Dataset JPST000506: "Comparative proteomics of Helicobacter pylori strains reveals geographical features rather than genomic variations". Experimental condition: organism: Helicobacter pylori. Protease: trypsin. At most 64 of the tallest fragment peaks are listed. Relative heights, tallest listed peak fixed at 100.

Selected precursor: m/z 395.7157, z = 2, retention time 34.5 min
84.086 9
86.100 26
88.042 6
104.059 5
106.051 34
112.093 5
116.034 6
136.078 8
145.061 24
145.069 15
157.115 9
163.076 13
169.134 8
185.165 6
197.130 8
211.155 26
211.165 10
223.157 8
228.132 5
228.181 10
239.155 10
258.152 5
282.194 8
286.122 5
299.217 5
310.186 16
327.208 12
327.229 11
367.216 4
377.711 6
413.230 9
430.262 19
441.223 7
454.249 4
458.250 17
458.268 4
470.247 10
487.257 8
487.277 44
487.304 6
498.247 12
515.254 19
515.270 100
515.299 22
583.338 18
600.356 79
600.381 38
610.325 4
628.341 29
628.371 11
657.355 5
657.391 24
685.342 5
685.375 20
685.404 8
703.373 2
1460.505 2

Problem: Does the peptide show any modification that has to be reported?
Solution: No, none to report.

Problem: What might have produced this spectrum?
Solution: RVAMGLGS
Conf.: almost certain

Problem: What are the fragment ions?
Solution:
y1	106.05
y2-H2O	145.06
internal GLG	228.13
a2	228.18
b2-NH3	239.16
a3	299.22
b3-NH3	310.19
b3	327.21
b4-NH3	441.22
b4	458.25
a5	487.28
b5-NH3	498.25
b5	515.27
a6	600.36
b6	628.34
b7	685.38